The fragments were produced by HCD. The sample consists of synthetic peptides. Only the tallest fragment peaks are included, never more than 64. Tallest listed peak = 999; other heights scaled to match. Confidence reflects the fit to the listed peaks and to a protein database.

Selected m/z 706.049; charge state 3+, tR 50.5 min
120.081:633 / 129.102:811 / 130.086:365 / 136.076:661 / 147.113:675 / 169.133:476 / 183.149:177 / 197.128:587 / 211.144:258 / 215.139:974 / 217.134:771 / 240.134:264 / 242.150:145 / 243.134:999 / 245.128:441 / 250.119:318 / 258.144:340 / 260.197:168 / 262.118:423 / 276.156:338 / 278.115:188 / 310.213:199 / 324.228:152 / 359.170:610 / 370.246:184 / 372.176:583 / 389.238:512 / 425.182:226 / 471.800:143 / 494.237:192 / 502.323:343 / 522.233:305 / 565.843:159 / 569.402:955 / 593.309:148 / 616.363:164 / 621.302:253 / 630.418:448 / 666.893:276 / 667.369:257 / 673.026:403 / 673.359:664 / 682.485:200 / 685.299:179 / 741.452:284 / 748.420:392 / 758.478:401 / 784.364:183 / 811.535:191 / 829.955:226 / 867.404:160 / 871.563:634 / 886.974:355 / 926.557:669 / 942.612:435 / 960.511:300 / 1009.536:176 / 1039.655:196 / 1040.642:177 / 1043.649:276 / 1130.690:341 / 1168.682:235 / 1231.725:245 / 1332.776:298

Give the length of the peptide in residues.
A total of 18 residues.

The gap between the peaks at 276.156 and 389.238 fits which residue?
Measured gap 113.082 versus residue mass 113.084: a match to leucine or isoleucine (L/I).

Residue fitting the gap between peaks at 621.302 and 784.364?
The separation is 163.062, consistent with tyrosine (Y) at residue mass 163.063.

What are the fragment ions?
147.113 [y1 +K] | 276.156 [y2 +E] | 389.238 [y3 +L] | 502.323 [y4 +I] | 630.418 [y5 +K] | 758.478 [y6 +Q] | 871.563 [y7 +L] | 471.800 [y8++ +A] | 1043.649 [y9 +T] | 1130.690 [y10 +S] | 565.843 [y10++] | 1231.725 [y11 +T] | 616.363 [y11++] | 1332.776 [y12 +T] | 666.893 [y12++] | 748.420 [y13++ +Y] | 829.955 [y14++ +Y] | 886.974 [y15++ +N] | 960.511 [y16++ +F] | 673.026 [y17+++ +P] | 197.128 [b2 +VP] | 621.302 [b5 +FNY] | 784.364 [b6 +Y] | 129.102 [y1-H2O] | 130.086 [y1-NH3] | 258.144 [y2-H2O] | 741.452 [y6-NH3] | 867.404 [b7-H2O] | 169.133 [a2] | 593.309 [a5] | 215.139 [LE-CO internal] | 217.134 [PF-CO internal] | 242.150 [LQ internal] | 243.134 [LE internal] | 245.128 [PF internal] | 250.119 [NY-CO internal] | 262.118 [FN internal] | 278.115 [NY internal] | 359.170 [PFN internal] | 370.246 [LQK internal] | 425.182 [FNY internal] | 522.233 [PFNY internal] | 685.299 [PFNYY internal] | 120.081 [imm F] | 136.076 [imm Y] | 673.359 [y17+++ isotope]

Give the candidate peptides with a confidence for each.
VPFNYYTTSTALQKILEK 0.99